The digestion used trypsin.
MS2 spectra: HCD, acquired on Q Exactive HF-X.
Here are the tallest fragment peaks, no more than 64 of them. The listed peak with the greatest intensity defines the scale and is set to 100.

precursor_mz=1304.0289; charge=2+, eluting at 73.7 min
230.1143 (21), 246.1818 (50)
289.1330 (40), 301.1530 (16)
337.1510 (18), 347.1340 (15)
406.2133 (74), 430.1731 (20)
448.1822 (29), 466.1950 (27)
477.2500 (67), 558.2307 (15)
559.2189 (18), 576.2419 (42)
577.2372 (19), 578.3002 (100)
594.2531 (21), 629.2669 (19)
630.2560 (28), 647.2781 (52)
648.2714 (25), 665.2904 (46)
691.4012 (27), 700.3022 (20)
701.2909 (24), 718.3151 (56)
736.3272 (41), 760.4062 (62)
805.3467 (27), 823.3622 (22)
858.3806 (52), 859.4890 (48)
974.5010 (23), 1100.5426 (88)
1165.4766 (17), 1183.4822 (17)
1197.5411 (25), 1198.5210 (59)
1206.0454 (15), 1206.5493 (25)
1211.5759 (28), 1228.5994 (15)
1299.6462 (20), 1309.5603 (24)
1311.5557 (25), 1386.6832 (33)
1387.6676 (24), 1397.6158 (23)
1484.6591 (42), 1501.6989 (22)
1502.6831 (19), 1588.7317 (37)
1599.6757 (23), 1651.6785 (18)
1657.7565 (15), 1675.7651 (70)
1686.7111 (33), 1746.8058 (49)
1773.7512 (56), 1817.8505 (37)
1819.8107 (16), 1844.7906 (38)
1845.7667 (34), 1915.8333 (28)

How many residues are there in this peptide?
Length: 25 residues.

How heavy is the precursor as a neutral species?
2606.043 Da, the result of (m/z minus 1.00728) times 2.

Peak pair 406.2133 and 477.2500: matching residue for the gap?
The match is alanine (A): gap 71.0367, residue mass 71.0371.

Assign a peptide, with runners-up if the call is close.
GGSYTQAASSDSAQGS[Phospho]DVS[Phospho]LTAC[Carbamidomethyl]KV
Assignment confidence: 95%
Next best: none in contention

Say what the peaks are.
578.3002 y5, 406.2133 y3, 477.2500 y4, 760.4062 y7-H3PO4, 1198.5210 y11-H3PO4, 1773.7512 y17-H3PO4, 718.3151 b8-H2O, 647.2781 b7-H2O, 858.3806 y7, 246.1818 y2, 665.2904 b7, 1484.6591 y14-H3PO4, 576.2419 b6-H2O, 736.3272 b8, 289.1330 C[Carbamidomethyl]K internal, 1844.7906 y18-H3PO4, 1686.7111 y16-H3PO4, 448.1822 b5-H2O, 805.3467 b9-H2O, 466.1950 b5, 1311.5557 b14, 1599.6757 y15-H3PO4, 974.5010 y9-H3PO4, 1397.6158 y13-H3PO4, 823.3622 b9, 230.1143 TQ internal, 594.2531 b6, 1651.6785 b18-H3PO4, 1183.4822 b13, 1165.4766 b13-H2O, 301.1530 TQA internal, 347.1340 b4-H2O

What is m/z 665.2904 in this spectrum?
Ion b7 is the peak at m/z 665.2904: the first 7 residues (GGSYTQA), charge 1+.